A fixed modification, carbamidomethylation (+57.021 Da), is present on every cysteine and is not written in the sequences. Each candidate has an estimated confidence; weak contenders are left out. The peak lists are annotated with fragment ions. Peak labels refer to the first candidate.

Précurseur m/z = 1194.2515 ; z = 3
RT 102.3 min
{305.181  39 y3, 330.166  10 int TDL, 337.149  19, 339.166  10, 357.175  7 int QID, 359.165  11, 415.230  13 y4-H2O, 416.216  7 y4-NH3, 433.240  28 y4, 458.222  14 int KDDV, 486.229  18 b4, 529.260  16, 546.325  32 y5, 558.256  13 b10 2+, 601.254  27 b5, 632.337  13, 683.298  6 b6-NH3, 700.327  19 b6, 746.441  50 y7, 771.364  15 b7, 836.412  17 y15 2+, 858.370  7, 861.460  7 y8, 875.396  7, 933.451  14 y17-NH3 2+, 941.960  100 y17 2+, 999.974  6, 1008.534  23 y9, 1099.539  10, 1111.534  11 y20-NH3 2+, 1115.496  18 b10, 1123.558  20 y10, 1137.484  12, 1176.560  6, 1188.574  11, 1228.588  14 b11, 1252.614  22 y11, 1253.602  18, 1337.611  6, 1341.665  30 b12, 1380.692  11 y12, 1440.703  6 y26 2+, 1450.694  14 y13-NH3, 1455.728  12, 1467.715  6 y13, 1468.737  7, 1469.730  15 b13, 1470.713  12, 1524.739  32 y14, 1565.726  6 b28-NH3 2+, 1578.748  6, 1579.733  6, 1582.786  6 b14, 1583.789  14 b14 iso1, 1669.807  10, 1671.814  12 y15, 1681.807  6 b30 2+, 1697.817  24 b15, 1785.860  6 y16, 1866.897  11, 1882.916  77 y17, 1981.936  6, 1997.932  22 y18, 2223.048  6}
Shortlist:
1) NQKDDVAQTDLLQIDPNFGSKEDFDSLLQSAK via the M+1 peak (very likely, 90%)
Modifications: none
Chemical formula: C154H243N41O57
Theoretical neutral mass: 3578.7377 Da
Matched intensity: 78%
Bonds covered: 24 of 31
Protein: Amino acid transporter heavy chain SLC3A2 (SLC3A2, P08195)
Organism: Homo sapiens
Residues the ladder does not order: N1-D4, Q8-D10, S26-L27, A31-K32

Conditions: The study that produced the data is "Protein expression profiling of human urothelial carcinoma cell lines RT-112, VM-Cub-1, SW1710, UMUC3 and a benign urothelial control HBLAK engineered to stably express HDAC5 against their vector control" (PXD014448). The sample was taken from Homo sapiens. The study examines how stable lentiviral overexpression of HDAC5 changes the proteome of four urothelial carcinoma cell lines (RT112, VM-Cub-1, SW1710, UM-UC-3), each compared with its vector-only control. A benign immortalized urothelial cell line (HBLAK) with vector only was included as a non-cancerous reference. Sample details: strain: HBLAK; material: cultured cells; genotype: empty vector control; health: benign urothelial; medium: CnT-Prime epithelial culture medium. Enzyme: trypsin. Note that the data were acquired on Q Exactive with HCD fragmentation.